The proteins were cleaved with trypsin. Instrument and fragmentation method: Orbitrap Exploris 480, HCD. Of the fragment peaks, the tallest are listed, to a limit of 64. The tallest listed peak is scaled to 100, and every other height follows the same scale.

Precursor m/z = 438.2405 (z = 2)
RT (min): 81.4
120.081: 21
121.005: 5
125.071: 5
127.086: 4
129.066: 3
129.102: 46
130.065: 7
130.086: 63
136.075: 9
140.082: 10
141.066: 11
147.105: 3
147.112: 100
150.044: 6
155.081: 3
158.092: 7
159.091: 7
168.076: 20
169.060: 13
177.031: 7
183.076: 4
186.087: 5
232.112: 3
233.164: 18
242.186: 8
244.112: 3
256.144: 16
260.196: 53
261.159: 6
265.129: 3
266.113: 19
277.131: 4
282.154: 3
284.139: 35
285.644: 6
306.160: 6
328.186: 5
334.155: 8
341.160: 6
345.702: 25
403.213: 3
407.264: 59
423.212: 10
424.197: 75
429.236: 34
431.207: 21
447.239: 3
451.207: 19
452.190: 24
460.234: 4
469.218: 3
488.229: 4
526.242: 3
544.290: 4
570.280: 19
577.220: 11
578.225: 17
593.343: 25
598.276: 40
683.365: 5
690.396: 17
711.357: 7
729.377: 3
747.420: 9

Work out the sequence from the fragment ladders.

A neutral mass of 874.466 Da follows from the precursor at m/z 438.2405 with charge 2+.

y series read C-terminus first; origin at water plus a proton (19.018):
y1 147.112: +128.094 = K
y2 260.196: +113.084 = L/I
y3 407.264: +147.068 = F
y4 593.343: +186.079 = W
y5 690.396: +97.053 = P
y6 747.420: +57.024 = G
Delta (MH+ - last y): 128.05 = Q

We read the b series from the N-terminus, starting from a proton (1.007):
b2 186.087: +185.080 = a gap (could be A + N, or G + Q, in either order)
b4 469.218: +283.131 = a gap (could be P + W, in either order)
b6 729.377: +260.159 = a gap (could be F + L/I, in either order)
The gap from the last b ion to the whole peptide (MH+, less water) is 128.09, which corresponds to K

Spectrum assigned to QGPWFLK (calc. 874.470 Da). The mass differences alone cannot distinguish L from I.

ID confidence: high
Fragment assignments: y1 = 147.112, y2 = 260.196, y3 = 407.264, y4 = 593.343, y5 = 690.396, y5^2+ = 345.702, y6 = 747.420, b2 = 186.087, b4 = 469.218, b6 = 729.377, y1-H2O = 129.102, y1-NH3 = 130.086, y2-H2O = 242.186, b2-H2O = 168.076, b2-NH3 = 169.060, b3-H2O = 265.129, b3-NH3 = 266.113, b4-H2O = 451.207, b4-NH3 = 452.190, b5-H2O = 598.276, b6-H2O = 711.357, a2 = 158.092, precursor-H2O^2+ = 429.236, GP-CO internal = 127.086, GP internal = 155.081, FL-CO internal = 233.164, PW-CO internal = 256.144, FL internal = 261.159, PW internal = 284.139, WF-CO internal = 306.160, WF internal = 334.155, GPW internal = 341.160, PWF internal = 431.207, WFL internal = 447.239, GPWF internal = 488.229, PWFL internal = 544.290, imm F = 120.081, imm W = 159.091